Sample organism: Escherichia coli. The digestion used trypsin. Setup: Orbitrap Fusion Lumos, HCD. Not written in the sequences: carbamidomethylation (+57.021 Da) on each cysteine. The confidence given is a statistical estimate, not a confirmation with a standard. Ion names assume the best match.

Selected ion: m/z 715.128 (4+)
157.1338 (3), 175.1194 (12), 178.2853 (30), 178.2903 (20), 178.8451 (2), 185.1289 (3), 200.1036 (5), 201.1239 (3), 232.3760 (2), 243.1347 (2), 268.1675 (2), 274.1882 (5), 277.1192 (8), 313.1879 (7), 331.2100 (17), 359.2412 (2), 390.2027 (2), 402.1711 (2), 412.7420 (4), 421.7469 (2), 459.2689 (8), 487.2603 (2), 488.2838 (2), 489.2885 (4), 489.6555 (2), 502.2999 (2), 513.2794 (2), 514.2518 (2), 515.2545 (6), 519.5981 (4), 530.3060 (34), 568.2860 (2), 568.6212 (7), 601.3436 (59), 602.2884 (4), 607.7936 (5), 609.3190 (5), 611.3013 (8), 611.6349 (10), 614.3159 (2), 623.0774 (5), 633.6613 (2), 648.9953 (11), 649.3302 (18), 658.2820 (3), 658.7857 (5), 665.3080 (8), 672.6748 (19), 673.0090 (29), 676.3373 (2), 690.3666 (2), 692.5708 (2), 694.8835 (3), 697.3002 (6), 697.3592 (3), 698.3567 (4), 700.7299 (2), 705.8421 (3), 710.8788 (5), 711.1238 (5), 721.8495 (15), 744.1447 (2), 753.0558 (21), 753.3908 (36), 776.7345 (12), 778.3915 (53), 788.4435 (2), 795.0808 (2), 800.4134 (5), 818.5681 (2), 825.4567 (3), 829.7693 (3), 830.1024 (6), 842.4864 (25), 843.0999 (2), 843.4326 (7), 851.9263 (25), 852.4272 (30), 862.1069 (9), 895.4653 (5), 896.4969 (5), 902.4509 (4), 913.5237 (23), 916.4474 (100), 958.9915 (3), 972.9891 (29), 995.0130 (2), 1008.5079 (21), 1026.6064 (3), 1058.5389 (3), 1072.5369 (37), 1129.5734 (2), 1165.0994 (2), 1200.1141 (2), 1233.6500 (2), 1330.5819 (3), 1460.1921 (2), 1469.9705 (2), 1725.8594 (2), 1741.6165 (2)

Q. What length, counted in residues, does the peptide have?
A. It contains 26 residues.

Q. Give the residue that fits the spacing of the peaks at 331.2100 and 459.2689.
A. Between the peaks lies a gap of 128.0589, matching glutamine (Q), for which the residue mass is 128.0586.

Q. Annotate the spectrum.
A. 157.1338 internal-IA-CO, 175.1194 y1, 185.1289 internal-IA, 200.1036 internal-AQ, 243.1347 internal-EI, 274.1882 y2, 277.1192 internal-FE, 313.1879 internal-IAQ, 331.2100 y3, 390.2027 internal-LFE, 421.7469 y8++, 459.2689 y4, 513.2794 y5-NH3, 530.3060 y5, 568.2860 b15+++, 601.3436 y6, 607.7936 b11++, 611.3013 b16+++, 611.6349 b16+++ iso1, 648.9953 b17+++, 649.3302 b17+++ iso1, 665.3080 b12++, 672.6748 b18+++, 673.0090 b18+++ iso1, 721.8495 b13++, 753.0558 b20+++, 753.3908 b20+++ iso1, 776.7345 b21+++, 778.3915 b14++, 800.4134 b22+++, 825.4567 y8-NH3, 842.4864 y8, 843.0999 b23+++, 851.9263 b15++, 852.4272 b15++ iso1, 862.1069 b24+++, 896.4969 y9-NH3, 913.5237 y9, 916.4474 b16++, 972.9891 b17++, 1008.5079 b18++, 1026.6064 y10, 1072.5369 b19++, 1200.1141 b22++

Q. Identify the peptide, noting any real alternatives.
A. TRGEEVSRPSDDILFEIAQLAAQGVR
Conf.: high

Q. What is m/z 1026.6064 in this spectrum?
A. The peak at m/z 1026.6064 is y10: the last 10 residues (IAQLAAQGVR), charge 1+.

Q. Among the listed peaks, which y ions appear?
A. y1, y2, y3, y4, y5, y6, y8, y9 and y10.

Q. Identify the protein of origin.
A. tRNA-2-methylthio-N(6)-dimethylallyladenosine synthase (miaB, P0AEI3), residues 169 to 194.

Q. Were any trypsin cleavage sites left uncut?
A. 1, on the C-terminal side of R2.